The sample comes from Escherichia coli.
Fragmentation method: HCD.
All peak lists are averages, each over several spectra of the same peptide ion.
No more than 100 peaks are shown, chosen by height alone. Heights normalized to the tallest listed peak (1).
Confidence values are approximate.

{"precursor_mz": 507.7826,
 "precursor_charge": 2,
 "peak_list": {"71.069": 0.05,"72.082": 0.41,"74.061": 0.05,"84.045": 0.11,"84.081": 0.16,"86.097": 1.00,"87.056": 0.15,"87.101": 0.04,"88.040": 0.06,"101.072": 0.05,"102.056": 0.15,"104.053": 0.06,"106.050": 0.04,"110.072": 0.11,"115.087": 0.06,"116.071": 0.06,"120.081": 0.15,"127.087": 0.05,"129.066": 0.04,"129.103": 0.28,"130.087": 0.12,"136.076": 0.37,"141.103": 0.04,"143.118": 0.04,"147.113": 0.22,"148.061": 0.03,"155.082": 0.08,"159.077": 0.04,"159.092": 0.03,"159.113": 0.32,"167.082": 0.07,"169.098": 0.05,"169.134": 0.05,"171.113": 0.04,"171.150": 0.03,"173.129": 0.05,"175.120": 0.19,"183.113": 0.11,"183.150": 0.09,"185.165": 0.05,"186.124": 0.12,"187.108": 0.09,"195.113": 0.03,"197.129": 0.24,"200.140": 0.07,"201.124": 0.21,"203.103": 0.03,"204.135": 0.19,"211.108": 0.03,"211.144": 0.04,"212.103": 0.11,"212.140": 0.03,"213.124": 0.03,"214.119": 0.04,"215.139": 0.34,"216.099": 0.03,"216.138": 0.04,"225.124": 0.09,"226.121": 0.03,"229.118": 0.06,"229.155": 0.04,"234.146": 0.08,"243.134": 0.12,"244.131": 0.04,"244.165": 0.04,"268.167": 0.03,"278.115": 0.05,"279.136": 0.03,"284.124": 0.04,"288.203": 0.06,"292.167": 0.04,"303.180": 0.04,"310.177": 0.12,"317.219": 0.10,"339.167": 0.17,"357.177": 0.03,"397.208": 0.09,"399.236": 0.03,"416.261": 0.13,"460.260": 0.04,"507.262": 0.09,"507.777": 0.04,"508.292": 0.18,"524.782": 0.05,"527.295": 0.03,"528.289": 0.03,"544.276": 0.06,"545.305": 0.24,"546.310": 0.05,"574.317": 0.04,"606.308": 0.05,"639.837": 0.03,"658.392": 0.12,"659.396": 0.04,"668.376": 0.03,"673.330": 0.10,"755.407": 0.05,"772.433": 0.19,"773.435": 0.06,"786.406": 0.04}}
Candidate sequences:
#1 ELNLEQLR	0.99
Modified residues: none; Elemental formula: C43H75N13O15; Intensity explained: 35%; Bond coverage: 6 of 7; Stretches of unproven order: E1-L2
Annotated peaks:
| m/z | ion |
|---|---|
| 84.05 | Imm-E-H2O |
| 86.10 | Imm-L/I |
| 87.06 | Imm-N |
| 87.10 | Imm-L/I isotope |
| 101.07 | Imm-Q |
| 102.06 | a1+ |
| 175.12 | y1+ |
| 215.14 | a2+ |
| 225.12 | b2-H2O+ |
| 243.13 | b2+ |
| 288.20 | y2+ |
| 339.17 | b3-H2O+ |
| 357.18 | b3+ |
| 399.24 | y3-NH3+ |
| 416.26 | y3+ |
| 507.78 | prec++ |
| 527.30 | y4-H2O+ |
| 545.31 | y4+ |
| 546.31 | y4+ isotope |
| 658.39 | y5+ |
| 659.40 | y5+ isotope |
| 755.41 | y6-NH3+ |
| 772.43 | y6+ |
| 773.44 | y6+ isotope |